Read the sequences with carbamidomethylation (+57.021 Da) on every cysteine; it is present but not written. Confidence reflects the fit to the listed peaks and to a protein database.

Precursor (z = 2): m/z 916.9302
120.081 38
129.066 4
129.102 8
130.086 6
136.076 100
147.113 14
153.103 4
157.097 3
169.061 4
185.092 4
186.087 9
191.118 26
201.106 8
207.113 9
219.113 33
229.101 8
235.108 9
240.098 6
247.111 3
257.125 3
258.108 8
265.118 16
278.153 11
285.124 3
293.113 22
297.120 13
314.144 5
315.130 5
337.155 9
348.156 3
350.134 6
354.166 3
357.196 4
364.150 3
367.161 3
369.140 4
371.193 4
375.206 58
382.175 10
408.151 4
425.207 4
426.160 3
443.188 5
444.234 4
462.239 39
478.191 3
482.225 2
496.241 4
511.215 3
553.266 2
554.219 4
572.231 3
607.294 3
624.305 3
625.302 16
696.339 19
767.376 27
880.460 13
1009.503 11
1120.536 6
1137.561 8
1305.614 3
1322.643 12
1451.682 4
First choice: FAYEGQQEIAAYSPMK (99%)
Mods: none | Calculated monoisotopic mass: 1831.8451 Da | Bond coverage: 13 of 15 | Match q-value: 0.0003 | Organism: Treponema denticola | Precursor neutral mass: 1831.846 Da
Peak assignments: y1 147.113 | y2 278.153 | y3 375.206 | y4 462.239 | y5 625.302 | y6 696.339 | y7 767.376 | y8 880.460 | y9 1009.503 | y10 1137.561 | y12 1322.643 | y13 1451.682 | b2 219.113 | b3 382.175 | b4 511.215 | y1-H2O 129.102 | y1-NH3 130.086 | y3-H2O 357.196 | y5-H2O 607.294 | y10-NH3 1120.536 | y11-H2O++ 624.305 | y12-NH3 1305.614 | a2 191.118 | internal-SP-CO 157.097 | internal-SP 185.092 | internal-GQ 186.087 | internal-PM-CO 201.106 | internal-AY-CO 207.113 | internal-PM 229.101 | internal-AY 235.108 | internal-QE-H2O 240.098 | internal-QQ 257.125 | internal-QE 258.108 | internal-YE-CO 265.118 | internal-YE 293.113 | internal-EGQ-H2O 297.120 | internal-GQQ 314.144 | internal-EGQ 315.130 | internal-YSP 348.156 | internal-YEG 350.134 | internal-AYE 364.150 | internal-QEI 371.193 | internal-EGQQ 443.188 | internal-YEGQ 478.191 | imm F 120.081 | imm Y 136.076

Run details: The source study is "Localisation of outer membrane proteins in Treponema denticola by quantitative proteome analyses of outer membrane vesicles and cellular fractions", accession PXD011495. Origin (species): Treponema denticola ATCC 35405. Proteins were subjected to digestion with trypsin. Instrument: Q Exactive, HCD.